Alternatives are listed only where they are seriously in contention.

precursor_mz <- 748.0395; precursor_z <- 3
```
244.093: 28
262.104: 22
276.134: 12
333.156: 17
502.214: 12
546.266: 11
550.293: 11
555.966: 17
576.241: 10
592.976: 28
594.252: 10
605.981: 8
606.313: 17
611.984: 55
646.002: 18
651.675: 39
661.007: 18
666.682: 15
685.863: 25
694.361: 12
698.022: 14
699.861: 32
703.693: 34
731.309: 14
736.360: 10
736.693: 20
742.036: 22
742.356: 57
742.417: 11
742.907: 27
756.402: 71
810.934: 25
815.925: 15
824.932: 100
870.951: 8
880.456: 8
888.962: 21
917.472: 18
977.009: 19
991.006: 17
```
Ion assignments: 262.104 -> y2 +QD, 594.252 -> y5 +QGF, 731.309 -> y6 +H, 870.951 -> y14²⁺, 502.214 -> b4, 546.266 -> b8²⁺, 699.861 -> b11²⁺ +PPI, 756.402 -> b12²⁺ +I, 824.932 -> b13²⁺ +H, 888.962 -> b14²⁺ +Q, 917.472 -> b15²⁺ +G, 991.006 -> b16²⁺ +F, 244.093 -> y2-H2O, 576.241 -> y5-H2O, 815.925 -> b13-H2O²⁺, 880.456 -> b14-NH3²⁺, 742.036 -> precursor-H2O³⁺, 742.356 -> precursor-NH3³⁺, 276.134 -> int(FQ), 333.156 -> int(QGF)
Candidate: EKEDRRYNPPIIHQGFQD 0.90
Chemical formula: C98H148N30O31 | Precursor error: +1.8 ppm | Protein match: C-C motif chemokine 6 (Ccl6, P27784) | Order taken from the database: E1-D4, R5-N8, P9-I11, Q17-D18

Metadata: Undigested sample; no protease applied. The peptides were measured on Q Exactive.